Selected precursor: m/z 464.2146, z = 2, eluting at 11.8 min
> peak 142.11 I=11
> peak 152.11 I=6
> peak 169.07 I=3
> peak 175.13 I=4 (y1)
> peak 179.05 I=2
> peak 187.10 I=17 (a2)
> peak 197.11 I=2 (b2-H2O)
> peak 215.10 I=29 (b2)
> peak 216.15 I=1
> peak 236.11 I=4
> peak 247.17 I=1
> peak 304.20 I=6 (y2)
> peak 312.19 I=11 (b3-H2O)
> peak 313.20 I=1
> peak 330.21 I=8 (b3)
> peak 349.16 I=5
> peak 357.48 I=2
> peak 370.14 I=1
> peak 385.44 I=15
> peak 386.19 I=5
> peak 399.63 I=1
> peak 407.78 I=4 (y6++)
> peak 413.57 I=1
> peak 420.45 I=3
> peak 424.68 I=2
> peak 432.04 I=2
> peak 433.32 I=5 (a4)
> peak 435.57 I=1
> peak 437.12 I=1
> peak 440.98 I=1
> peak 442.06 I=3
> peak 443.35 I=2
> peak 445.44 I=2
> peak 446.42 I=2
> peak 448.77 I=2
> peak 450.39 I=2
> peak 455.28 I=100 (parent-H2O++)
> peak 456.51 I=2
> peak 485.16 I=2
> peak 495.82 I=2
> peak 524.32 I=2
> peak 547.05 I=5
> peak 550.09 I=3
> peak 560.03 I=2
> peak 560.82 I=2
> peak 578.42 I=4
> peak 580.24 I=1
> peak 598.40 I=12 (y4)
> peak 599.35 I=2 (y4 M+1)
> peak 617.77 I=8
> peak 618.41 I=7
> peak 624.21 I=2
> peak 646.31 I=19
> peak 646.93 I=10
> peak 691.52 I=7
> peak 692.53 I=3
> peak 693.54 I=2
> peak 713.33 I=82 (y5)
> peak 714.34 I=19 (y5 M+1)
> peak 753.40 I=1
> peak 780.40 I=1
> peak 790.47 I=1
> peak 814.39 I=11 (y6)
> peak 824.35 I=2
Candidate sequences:
1. LTDMYER | near certain
Modifications: none; Formula: C39H62N10O14S; Monoisotopic mass: 926.4168 Da; Precursor error: -2.3 ppm; Protein match: 50S ribosomal protein L13, putative (Tb04.5E12.380, Q580D5); Residues: 118-124; Precursor neutral mass: 926.415 Da

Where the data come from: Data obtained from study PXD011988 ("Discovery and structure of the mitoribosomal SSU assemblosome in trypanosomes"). The sample originates from Trypanosoma brucei brucei TREU927. Sample details: strain: TREU927; material: affinity-purified mitoribosomal small subunit assembly intermediate. Proteins were cut into peptides with trypsin. MS/MS acquired on LTQ Orbitrap Elite. Fragments were measured at unit resolution, so match them within 0.5 m/z.